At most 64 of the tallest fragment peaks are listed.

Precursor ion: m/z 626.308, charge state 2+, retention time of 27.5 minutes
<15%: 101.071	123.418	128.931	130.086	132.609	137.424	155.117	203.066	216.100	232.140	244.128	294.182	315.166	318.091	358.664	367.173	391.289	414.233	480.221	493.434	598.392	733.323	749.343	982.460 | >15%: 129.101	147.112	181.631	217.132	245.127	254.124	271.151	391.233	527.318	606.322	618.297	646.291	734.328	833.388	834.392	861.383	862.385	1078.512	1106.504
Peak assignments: 147.112 y1, 294.182 y2, 391.233 y3, 606.322 y5, 271.151 b2, 646.291 b5, 733.323 b6, 861.383 b7, 129.101 y1-H2O, 130.086 y1-NH3, 254.124 b2-NH3, 618.297 a5, 833.388 a7, 101.071 immonium Q
Interpretation: NRPYDSQPFK [99%]
Mods: none; Elemental formula: C56H82N16O17; Explained intensity: 46%; Bonds covered: 6 of 9; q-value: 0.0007; Measured neutral mass: 1250.601 Da; Peptide ends: one end was not made by the enzyme; Residues the ladder does not order: N1-R2, P3-D5

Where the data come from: The specimen is from Arabidopsis thaliana. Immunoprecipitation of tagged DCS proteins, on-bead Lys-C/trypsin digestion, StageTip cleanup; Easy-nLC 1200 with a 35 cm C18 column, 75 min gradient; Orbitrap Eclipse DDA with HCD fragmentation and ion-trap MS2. Digestion of the proteins employed trypsin. MS/MS fragmentation: HCD.